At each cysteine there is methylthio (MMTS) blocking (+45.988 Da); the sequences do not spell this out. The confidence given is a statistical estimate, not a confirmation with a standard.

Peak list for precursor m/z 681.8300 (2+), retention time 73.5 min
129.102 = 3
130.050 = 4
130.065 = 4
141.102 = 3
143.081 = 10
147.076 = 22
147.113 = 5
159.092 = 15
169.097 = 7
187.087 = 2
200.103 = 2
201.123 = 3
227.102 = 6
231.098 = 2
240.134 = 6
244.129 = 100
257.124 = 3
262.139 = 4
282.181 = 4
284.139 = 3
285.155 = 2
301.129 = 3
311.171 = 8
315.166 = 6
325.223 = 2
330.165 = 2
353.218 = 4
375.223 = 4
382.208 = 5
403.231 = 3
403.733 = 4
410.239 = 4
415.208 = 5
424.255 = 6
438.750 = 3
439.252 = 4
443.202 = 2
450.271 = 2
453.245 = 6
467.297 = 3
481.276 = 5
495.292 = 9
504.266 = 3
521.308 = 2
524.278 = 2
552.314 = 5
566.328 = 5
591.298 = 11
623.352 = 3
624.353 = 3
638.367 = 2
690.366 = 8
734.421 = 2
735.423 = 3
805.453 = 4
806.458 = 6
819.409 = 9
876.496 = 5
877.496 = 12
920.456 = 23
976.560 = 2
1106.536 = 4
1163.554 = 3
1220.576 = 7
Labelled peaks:
147.113,y1 +K
262.139,y2 +D
375.223,y3 +L
504.266,y4 +E
591.298,y5 +S
690.366,y6 +V
819.409,y7 +E
920.456,y8 +T
1106.536,y9 +W
1163.554,y10 +G
1220.576,y11 +G
143.081,b2 +AA
200.103,b3 +G
257.124,b4 +G
443.202,b5 +W
129.102,y1-18
244.129,y2-18
415.208,a5
231.098,TE internal
301.129,GGW internal
330.165,TEV internal
159.092,Imm-W
Potential peptides:
- AAGGWTEVSELDK	0.99
PTMs: none; Theoretical neutral mass: 1361.6463 Da; Precursor error: -0.6 ppm; Share of listed intensity explained: 54%; Taxon: Marchantia polymorpha

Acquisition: Organism of origin: Marchantia polymorpha. The proteins had been digested by trypsin. Which instrument and fragmentation? Orbitrap Exploris 480 and HCD.